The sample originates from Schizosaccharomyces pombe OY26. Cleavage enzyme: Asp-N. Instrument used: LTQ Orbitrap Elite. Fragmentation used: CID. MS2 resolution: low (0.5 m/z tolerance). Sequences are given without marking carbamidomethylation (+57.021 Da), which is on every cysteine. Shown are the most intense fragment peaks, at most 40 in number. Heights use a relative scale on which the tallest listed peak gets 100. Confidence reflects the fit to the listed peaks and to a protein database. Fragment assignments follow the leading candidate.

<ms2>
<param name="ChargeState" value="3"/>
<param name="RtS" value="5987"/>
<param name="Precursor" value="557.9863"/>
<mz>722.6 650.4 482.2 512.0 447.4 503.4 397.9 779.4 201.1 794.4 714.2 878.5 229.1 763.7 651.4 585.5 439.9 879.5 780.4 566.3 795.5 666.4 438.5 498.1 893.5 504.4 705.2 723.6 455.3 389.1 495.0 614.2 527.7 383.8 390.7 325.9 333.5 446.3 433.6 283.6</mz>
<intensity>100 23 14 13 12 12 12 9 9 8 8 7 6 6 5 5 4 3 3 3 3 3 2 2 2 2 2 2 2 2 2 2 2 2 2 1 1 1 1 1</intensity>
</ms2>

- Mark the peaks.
  446.3 = y4; 503.4 = y5 +G; 650.4 = y6 +F; 779.4 = y7 +E; 878.5 = y8 +V; 439.9 = y8²⁺; 722.6 = y13²⁺; 666.4 = b6; 794.4 = b7 +Q; 397.9 = b7²⁺; 893.5 = b8 +V; 447.4 = b8²⁺; 512.0 = b9²⁺ +E; 585.5 = b10²⁺ +F; 201.1 = a2; 482.2 = b4 or y13³⁺; 504.4 = y5 13C; 651.4 = y6 13C; 780.4 = y7 13C; 795.5 = b7 13C; 879.5 = y8 13C

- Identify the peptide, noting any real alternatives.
  DLPRALQVEFGSIVK (0.99)

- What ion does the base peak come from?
  The identity of the m/z 722.6 peak is y13²⁺: the last 13 residues (PRALQVEFGSIVK), charge 2+.

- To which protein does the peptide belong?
  2-isopropylmalate synthase (leu3, O59736), residues 419 to 433.

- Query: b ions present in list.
  b6, b7, b8, b9 and b10.